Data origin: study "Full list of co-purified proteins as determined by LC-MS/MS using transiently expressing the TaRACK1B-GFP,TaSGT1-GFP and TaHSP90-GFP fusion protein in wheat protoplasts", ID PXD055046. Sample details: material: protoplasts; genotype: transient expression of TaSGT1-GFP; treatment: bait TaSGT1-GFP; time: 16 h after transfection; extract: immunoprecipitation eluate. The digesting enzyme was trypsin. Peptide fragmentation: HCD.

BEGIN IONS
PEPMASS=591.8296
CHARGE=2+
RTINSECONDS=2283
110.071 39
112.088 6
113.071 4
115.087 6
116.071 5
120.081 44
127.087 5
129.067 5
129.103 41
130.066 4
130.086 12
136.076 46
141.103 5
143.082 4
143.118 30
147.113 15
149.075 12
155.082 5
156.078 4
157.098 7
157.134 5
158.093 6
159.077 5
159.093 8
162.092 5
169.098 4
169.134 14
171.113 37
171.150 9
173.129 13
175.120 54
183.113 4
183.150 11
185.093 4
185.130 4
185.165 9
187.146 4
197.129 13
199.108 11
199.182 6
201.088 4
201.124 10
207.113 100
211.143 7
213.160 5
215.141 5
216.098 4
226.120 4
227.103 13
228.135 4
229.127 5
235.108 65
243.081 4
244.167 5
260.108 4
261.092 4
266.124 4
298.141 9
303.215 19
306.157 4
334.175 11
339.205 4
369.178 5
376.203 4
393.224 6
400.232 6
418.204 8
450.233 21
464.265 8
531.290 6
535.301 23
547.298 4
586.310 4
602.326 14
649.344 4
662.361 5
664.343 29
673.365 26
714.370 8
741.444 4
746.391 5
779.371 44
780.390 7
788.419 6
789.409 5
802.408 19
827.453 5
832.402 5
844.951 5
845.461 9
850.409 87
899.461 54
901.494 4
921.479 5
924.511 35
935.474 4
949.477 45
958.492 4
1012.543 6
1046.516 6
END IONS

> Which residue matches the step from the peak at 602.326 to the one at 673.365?
Observed 71.039, residue mass 71.037, matched to alanine (A).

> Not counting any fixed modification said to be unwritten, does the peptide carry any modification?
No modification to report.

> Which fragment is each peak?
y(1) 175.120
y(4) 418.204
y(5) 531.290
y(6) 602.326
y(7) 673.365
y(8) 802.408
y(9) 899.461
y(9)^2 450.233
y(10) 1012.543
b(2) 171.113
y(1)-17 158.093
a(2) 143.118
PEA internal 298.141
PEAA internal 369.178
imm. R-17 112.088

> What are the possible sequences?
AVLPEAALGADR (confidence 99%)
Apparently also in the isolation window: SFVADEAAFAR (2+), giving b(2) 235.108, b(3) 334.175, y(3) 393.224, y(4) 464.265, y(5) 535.301, y(6) 664.343, y(7) 779.371, y(8) 850.409, y(9) 949.477